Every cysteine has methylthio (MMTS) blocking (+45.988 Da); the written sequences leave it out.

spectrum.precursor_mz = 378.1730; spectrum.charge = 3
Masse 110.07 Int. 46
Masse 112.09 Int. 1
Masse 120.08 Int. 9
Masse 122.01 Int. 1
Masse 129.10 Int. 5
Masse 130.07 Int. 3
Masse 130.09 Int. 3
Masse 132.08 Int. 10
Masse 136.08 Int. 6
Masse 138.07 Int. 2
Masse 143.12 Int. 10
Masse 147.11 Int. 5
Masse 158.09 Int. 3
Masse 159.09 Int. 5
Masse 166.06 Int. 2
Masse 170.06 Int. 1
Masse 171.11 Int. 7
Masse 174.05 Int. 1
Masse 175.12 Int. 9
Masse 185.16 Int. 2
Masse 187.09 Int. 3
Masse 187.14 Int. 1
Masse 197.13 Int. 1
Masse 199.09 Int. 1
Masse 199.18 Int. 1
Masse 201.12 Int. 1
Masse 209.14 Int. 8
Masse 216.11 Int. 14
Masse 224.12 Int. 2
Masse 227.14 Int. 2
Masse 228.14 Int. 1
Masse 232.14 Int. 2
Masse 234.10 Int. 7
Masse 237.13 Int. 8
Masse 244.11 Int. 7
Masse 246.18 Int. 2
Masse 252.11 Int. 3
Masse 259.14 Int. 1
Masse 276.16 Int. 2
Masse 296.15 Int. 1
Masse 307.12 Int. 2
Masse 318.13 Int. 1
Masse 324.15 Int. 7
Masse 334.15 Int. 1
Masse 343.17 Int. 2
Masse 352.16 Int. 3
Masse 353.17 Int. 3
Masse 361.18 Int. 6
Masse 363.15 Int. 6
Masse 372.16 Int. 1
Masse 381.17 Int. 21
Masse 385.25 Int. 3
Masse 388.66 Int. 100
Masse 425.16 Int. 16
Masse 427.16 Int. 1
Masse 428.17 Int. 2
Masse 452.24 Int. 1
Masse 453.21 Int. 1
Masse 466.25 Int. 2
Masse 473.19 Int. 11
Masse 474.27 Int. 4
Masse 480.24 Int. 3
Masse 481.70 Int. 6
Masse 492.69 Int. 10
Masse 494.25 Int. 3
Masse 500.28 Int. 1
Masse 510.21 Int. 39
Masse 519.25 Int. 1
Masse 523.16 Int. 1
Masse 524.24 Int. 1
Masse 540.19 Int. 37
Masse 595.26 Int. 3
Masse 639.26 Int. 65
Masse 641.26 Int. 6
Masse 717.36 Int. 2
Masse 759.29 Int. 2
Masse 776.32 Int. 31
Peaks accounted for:
m/z 175.12: y_1+
m/z 276.16: y_2+
m/z 425.16: y_3+
m/z 540.19: y_4+
m/z 639.26: y_5+
m/z 776.32: y_6+
m/z 388.66: y_6++
m/z 481.70: y_7++
m/z 510.21: y_8++
m/z 171.11: b_2+
m/z 494.25: b_4+
m/z 158.09: y_1-NH3+
m/z 259.14: y_2-NH3+
m/z 523.16: y_4-NH3+
m/z 759.29: y_6-NH3+
m/z 473.19: y_7-NH3++
m/z 143.12: a_2+
m/z 209.14: internal HV-CO
m/z 216.11: internal GW-CO
m/z 237.13: internal HV
m/z 244.11: internal GW
m/z 296.15: internal WH-CO
m/z 324.15: internal WH
m/z 352.16: internal HVD
m/z 381.17: internal GWH
m/z 480.24: internal GWHV
m/z 110.07: imm(H)
m/z 112.09: imm(R-NH3)
m/z 159.09: imm(W)
First choice: LGWHVDCTR [0.99]
PTMs: only the fixed ones
Molecular formula: C48H73N15O13S2
Monoisotopic mass: 1131.4954 Da
Precursor error: +1.6 ppm
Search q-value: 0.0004
Precursor neutral mass: 1131.497 Da
Order not fixed by the main ion series: none

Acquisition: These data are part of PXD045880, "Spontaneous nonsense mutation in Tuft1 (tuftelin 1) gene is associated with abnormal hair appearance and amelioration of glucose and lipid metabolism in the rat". Sample organism: Rattus norvegicus. Sample conditions: strain: BXH6 recombinant inbred; material: liver; genotype: wild type. Digestion enzyme: trypsin. Acquired on Orbitrap Exploris 480 with HCD.